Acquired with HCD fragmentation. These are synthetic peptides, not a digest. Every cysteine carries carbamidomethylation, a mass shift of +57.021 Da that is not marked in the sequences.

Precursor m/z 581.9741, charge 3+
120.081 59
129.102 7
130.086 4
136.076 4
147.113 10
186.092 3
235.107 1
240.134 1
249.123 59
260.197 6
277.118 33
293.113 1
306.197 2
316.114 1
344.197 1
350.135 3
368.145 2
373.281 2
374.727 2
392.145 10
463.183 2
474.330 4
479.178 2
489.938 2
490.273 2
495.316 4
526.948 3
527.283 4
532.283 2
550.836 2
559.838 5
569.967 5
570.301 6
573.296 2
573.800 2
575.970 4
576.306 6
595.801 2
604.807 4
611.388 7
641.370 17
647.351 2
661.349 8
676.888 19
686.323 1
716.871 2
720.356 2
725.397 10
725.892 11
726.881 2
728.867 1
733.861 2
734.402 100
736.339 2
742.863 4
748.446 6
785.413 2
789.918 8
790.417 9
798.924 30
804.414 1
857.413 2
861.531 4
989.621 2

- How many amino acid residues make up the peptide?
  Number of residues: 14.

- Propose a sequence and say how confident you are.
  FEDAYEKLHHTLIK (confidence 99%)

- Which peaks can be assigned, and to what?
  - immonium F, 120.081
- y1-H2O+, 129.102
- y1-NH3+, 130.086
- immonium Y, 136.076
- y1+, 147.113
- int(AY), 235.107
- a2+, 249.123
- y2+, 260.197
- b2+, 277.118
- int(YE), 293.113
- y5++, 306.197
- int(EDA), 316.114
- int(DAY), 350.135
- y3+, 373.281
- y6++, 374.727
- b3+, 392.145
- b4+, 463.183
- y4+, 474.330
- int(EDAY), 479.178
- y12+++, 489.938
- y12+++ M+1, 490.273
- y8++, 495.316
- y9-H2O++, 550.836
- y9++, 559.838
- p-H2O+++, 575.970
- p-H2O+++ M+1, 576.306
- y5+, 611.388
- y10++, 641.370
- y11++, 676.888
- b11++, 686.323
- y12-H2O++, 725.397
- y12-NH3++, 725.892
- b12-H2O++, 733.861
- y12++, 734.402
- b12++, 742.863
- y6+, 748.446
- y13-H2O++, 789.918
- y13-NH3++, 790.417
- y13++, 798.924
- y7+, 861.531
- y8+, 989.621